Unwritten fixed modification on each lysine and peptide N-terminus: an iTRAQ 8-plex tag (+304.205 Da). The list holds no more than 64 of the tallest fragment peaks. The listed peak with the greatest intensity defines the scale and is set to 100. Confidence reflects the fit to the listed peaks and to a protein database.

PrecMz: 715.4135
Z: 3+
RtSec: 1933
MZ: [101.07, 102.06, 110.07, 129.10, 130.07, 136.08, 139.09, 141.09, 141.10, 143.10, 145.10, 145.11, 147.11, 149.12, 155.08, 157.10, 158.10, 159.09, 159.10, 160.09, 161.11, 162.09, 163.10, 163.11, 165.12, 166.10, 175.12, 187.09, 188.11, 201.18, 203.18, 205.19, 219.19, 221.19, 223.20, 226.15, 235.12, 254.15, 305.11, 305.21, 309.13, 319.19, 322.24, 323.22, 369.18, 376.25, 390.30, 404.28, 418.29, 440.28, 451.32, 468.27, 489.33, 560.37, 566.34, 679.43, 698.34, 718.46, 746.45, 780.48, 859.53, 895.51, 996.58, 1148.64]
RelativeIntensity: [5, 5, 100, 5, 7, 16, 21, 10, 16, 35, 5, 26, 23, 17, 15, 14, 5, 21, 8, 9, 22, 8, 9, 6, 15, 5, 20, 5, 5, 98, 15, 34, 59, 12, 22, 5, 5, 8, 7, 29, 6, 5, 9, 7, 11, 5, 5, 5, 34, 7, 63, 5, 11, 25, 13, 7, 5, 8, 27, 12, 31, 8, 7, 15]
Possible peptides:
1. LAAWLHPGVDTLDK (very high)
Modifications: only the fixed ones | Monoisotopic mass: 2143.2251 Da | Error: -3.0 ppm | Intensity explained: 38% | Bond coverage: 10 of 13 | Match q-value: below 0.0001 | Organism: Acanthochromis polyacanthus | Order not shown by the fragments: P7-D10
Fragment assignments: [(110.07, "imm(H)"), (159.09, "imm(W)"), (305.21, "whole tag"), (369.18, "internal PGVD"), (390.30, "a1"), (418.29, "b1"), (451.32, "y1"), (489.33, "b2"), (560.37, "b3"), (566.34, "y2"), (679.43, "y3"), (746.45, "b4"), (780.48, "y4"), (859.53, "b5"), (996.58, "b6"), (1148.64, "y8")]

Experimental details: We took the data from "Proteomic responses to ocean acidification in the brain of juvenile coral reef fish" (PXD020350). Sample source (organism): Acanthochromis polyacanthus. The protease used was trypsin. For these measurements the instrument was Q Exactive HF.